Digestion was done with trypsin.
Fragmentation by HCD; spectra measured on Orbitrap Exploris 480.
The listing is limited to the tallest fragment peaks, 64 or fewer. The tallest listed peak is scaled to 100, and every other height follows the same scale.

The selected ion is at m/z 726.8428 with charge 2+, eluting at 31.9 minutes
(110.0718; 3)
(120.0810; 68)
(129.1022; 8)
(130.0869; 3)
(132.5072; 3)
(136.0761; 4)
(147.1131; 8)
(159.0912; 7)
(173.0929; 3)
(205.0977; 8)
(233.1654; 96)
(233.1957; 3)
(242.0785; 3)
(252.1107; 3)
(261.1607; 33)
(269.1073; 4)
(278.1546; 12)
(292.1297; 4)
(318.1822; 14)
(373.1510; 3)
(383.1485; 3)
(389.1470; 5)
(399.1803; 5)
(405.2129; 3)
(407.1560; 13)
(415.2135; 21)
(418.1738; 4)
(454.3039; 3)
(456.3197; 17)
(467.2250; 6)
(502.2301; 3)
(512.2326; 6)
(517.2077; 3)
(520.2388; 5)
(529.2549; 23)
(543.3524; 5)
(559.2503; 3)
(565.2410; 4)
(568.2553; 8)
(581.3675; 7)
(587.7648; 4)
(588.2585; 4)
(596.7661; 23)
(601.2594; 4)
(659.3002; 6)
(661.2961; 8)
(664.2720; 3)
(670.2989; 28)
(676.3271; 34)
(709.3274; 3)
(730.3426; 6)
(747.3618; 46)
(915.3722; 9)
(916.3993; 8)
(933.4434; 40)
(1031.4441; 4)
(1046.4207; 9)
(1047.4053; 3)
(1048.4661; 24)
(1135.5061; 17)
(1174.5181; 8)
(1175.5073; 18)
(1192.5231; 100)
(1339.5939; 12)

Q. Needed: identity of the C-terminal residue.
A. It is lysine (K).

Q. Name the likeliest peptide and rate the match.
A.
1) LFGSDWAFNHMK | 99%

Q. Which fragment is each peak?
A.
immonium H	110.0718
immonium F	120.0810
y1-H2O	129.1022
y1-NH3	130.0869
y1	147.1131
immonium W	159.0912
internal FG	205.0977
a2	233.1654
internal NH	252.1107
b2	261.1607
internal HM	269.1073
y2	278.1546
internal FGS	292.1297
b3	318.1822
internal DWA	373.1510
internal NHM	383.1485
internal SDW	389.1470
internal FNH	399.1803
b4	405.2129
internal FGSD	407.1560
y3	415.2135
y7++	467.2250
b5-H2O	502.2301
y4-NH3	512.2326
b5	520.2388
y4	529.2549
y9-H2O++	559.2503
y9++	568.2553
y10-H2O++	587.7648
y10++	596.7661
y5-NH3	659.3002
y11-H2O++	661.2961
y11++	670.2989
y5	676.3271
y6-NH3	730.3426
y6	747.3618
y7	933.4434
y8-NH3	1031.4441
y8	1048.4661
y9	1135.5061
y10-H2O	1174.5181
y10	1192.5231
y11	1339.5939